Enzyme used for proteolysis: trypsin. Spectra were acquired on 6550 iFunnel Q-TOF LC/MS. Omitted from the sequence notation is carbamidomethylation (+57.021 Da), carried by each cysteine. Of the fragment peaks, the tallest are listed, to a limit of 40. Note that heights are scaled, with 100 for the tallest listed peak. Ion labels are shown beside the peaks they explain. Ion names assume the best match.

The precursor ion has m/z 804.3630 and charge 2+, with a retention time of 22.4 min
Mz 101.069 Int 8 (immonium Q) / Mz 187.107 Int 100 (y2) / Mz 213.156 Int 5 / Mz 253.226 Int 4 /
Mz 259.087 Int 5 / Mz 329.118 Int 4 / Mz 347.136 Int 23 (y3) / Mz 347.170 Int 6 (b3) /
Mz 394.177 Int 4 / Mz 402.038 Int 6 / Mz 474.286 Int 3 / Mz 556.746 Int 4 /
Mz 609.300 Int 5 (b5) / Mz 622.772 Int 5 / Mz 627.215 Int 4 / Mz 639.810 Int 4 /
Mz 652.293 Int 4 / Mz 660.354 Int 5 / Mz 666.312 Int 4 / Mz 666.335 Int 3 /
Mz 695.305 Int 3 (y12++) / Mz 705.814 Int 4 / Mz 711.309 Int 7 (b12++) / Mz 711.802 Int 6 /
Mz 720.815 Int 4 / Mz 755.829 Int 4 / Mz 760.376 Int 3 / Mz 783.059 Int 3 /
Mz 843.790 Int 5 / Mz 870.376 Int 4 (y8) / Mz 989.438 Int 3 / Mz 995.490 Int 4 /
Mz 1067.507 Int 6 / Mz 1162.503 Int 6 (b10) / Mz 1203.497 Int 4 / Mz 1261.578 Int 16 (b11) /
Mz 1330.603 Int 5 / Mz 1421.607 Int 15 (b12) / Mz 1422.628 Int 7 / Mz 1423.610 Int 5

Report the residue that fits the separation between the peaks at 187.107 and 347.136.
The peaks are 160.029 apart, matching cysteine (C) with carbamidomethylation with residue mass 160.031.

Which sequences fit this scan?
{"AFQYVETHGEVCPA": "confident, 99%"}

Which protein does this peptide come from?
Thioredoxin-dependent peroxide reductase, mitochondrial (PRDX3, P30048), residues 218 to 231.

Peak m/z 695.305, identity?
m/z 695.305 is assigned as y12++, that is, the last 12 residues (QYVETHGEVCPA), charge 2+.

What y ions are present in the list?
y2, y3, y8 and y12.